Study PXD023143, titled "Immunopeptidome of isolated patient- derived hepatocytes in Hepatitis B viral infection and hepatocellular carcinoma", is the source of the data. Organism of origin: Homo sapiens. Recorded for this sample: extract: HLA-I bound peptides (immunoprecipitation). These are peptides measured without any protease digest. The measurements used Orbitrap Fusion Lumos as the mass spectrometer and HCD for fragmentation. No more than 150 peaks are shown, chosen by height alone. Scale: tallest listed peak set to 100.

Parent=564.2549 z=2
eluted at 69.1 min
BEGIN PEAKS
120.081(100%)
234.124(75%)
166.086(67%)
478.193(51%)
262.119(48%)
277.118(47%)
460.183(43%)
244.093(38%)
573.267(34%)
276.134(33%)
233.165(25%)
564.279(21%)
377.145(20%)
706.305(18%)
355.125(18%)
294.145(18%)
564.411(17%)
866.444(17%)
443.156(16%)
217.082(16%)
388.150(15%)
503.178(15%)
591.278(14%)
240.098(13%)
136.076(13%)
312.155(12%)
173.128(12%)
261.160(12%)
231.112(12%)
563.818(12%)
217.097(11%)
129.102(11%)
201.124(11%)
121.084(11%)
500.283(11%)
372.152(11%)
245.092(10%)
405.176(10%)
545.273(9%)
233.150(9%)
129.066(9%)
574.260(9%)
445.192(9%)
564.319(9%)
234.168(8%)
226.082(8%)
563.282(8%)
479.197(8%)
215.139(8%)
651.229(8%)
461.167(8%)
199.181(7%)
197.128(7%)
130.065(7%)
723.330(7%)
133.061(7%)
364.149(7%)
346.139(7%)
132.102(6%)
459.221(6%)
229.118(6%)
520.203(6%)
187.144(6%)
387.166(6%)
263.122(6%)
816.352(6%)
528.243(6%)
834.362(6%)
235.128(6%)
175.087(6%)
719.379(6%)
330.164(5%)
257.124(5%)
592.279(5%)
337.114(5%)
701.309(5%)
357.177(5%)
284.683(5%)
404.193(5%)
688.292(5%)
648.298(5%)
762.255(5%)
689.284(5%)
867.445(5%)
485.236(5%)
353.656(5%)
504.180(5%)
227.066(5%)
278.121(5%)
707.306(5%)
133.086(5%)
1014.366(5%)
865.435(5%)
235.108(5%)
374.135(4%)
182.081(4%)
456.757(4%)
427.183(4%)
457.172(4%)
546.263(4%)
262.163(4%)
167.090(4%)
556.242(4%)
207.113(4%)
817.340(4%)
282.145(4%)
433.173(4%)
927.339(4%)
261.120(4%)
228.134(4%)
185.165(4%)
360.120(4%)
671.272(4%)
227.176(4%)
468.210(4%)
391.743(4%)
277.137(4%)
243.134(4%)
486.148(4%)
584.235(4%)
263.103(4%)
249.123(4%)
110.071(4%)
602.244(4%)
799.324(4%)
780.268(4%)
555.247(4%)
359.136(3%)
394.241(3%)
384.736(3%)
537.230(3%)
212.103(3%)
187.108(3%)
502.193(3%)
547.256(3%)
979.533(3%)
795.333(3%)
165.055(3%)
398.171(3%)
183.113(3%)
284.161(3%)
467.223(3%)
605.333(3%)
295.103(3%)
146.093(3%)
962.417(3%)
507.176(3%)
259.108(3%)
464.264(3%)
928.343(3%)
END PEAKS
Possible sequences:
1) NFDTIDQQF, 0.99
Mods: none; Formula: C50H70N12O18; Precursor mass error: +1.9 ppm; Explained intensity: 59%; Backbone bonds with an ion: 7 of 8; From protein: Protein ELYS (AHCTF1, Q8WYP5); Protein positions: 1556-1564; Neutral mass: 1126.495 Da
Identified fragments: imm. F 120.081, a2 234.124, y1 166.086, b4 478.193, b2 262.119, y2-NH3 277.118, b4-H2O 460.183, int DQ 244.093, b5-H2O 573.267, y2-H2O 276.134, b3 377.145, b6 706.305, y2 294.145, int DT 217.082, b5 591.278, int DTI-H2O 312.155, int ID-CO 201.124, imm. F isotope 121.084, int DQQ 372.152, b2-NH3 245.092, y3-NH3 405.176, int DTID 445.192, a5 563.282, b4 isotope 479.197, int TI 215.139, b4-NH3 461.167, int TI-H2O 197.128, int FDT 364.149, int FDT-H2O 346.139, int ID 229.118, y4-NH3 520.203, int TI-CO 187.144, b2 isotope 263.122, b7-H2O 816.352, b7 834.362, a2 isotope 235.128, int DTI 330.164, int QQ 257.124, b5 isotope 592.279, int IDQ 357.177, y3-H2O 404.193, b6-H2O 688.292, b6-NH3 689.284, int IDQQ 485.236, y2-NH3 isotope 278.121, b6 isotope 707.306, int FD-CO 235.108, y1 isotope 167.090, b7-NH3 817.340, b3-NH3 360.120, y2-H2O isotope 277.137, int FD 263.103, precursor-H2O++ 555.247, b3-H2O 359.136, y4 537.230, b8 962.417